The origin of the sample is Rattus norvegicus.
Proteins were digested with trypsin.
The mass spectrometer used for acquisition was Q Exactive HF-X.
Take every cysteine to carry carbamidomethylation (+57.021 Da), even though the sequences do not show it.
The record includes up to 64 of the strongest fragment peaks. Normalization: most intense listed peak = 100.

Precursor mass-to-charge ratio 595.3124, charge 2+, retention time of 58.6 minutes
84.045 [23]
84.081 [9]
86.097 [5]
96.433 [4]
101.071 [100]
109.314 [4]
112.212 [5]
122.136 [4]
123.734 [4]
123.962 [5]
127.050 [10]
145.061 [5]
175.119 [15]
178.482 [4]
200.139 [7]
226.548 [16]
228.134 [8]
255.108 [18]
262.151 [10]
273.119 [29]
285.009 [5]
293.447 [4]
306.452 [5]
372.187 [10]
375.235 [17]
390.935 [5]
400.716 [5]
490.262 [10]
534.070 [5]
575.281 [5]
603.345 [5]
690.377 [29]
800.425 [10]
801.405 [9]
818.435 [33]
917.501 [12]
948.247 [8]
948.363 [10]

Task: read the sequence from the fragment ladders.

Precursor m/z 595.3124, charge 2+, neutral mass 1188.610 Da.

For the y series, read from the C-terminus and start from water plus a proton (19.018):
y1 175.119: +156.101 = R
y2 262.151: +87.032 = S
y3 375.235: +113.084 = L/I
y4 490.262: +115.027 = D
y5 603.345: +113.083 = L/I
y6 690.377: +87.032 = S
y7 818.435: +128.058 = Q
y8 917.501: +99.066 = V
What is left from the last y ion to MH+: 272.12 = a gap that this step does not resolve

b fragments, read from the N-terminus, starting with one proton (1.007):
b2 145.061: +144.054 = possibly G + S
b3 273.119: +128.058 = Q
b4 372.187: +99.068 = V

Putting the steps together: <144.054>QVQSLDLSR. This is not a full sequence. Each L may be isoleucine.

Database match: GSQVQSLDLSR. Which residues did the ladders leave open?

GS weighs 144.053, for the gap of 144.054.
Its calculated mass is 1188.610 Da, and the precursor gives 1188.610.

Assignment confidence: 0.99
Ions assigned: 84.045 is imm Q-NH3, 86.097 is imm L/I, 101.071 is imm Q, 127.050 is b2-H2O, 145.061 is b2, 175.119 is y1, 200.139 is internal QV-CO, 228.134 is internal QV, 255.108 is b3-H2O, 262.151 is y2, 273.119 is b3, 372.187 is b4, 375.235 is y3, 400.716 is y7-H2O++, 490.262 is y4, 603.345 is y5, 690.377 is y6, 800.425 is y7-H2O, 801.405 is y7-NH3, 818.435 is y7, 917.501 is y8